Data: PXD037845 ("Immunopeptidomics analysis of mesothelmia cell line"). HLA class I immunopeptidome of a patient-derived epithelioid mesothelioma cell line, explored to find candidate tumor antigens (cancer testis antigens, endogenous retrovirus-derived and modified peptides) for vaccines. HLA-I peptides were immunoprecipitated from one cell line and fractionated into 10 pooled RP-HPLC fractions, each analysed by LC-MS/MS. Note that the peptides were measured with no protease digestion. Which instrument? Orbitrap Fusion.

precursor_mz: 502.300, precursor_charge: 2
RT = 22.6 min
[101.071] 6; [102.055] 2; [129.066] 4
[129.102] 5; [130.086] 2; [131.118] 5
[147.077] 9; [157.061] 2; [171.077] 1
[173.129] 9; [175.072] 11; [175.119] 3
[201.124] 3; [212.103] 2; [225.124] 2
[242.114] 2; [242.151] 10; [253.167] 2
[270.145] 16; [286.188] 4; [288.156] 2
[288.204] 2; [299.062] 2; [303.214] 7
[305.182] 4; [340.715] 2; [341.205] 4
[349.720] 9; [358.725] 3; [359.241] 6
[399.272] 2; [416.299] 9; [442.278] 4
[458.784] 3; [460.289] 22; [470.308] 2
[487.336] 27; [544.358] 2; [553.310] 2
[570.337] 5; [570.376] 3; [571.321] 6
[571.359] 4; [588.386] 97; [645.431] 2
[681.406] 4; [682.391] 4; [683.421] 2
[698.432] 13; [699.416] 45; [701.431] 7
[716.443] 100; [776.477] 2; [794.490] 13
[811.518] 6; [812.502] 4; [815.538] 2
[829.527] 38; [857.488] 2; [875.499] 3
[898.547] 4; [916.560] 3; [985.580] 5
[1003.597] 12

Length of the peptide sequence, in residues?
The peptide has 9 residues.

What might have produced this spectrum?
SSLQTAIRK
Estimated confidence: 99%
Also possible: none

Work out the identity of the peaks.
303.214: y2 +RK | 416.299: y3 +I | 487.336: y4 +A | 588.386: y5 +T | 716.443: y6 +Q | 358.725: y6++ | 829.527: y7 +L | 916.560: y8 +S | 458.784: y8++ | 175.072: b2 +SS | 288.156: b3 +L | 857.488: b8 | 129.102: y1-H2O | 130.086: y1-NH3 | 286.188: y2-NH3 | 399.272: y3-NH3 | 470.308: y4-NH3 | 570.376: y5-H2O | 571.359: y5-NH3 | 698.432: y6-H2O | 699.416: y6-NH3 | 349.720: y6-H2O++ | 811.518: y7-H2O | 812.502: y7-NH3 | 898.547: y8-H2O | 157.061: b2-H2O | 270.145: b3-H2O | 147.077: a2 | 1003.597: parent | 173.129: int SL-CO | 201.124: int SL | 242.151: int LQ | 442.278: int TAIR | 101.071: immonium Q

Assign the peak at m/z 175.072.
m/z 175.072 is assigned as b2, that is, the first 2 residues (SS), charge 1+.

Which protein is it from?
PDZ domain-containing protein 2 (PDZD2, O15018), residues 2172 to 2180.

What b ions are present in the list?
b2, b3 and b8.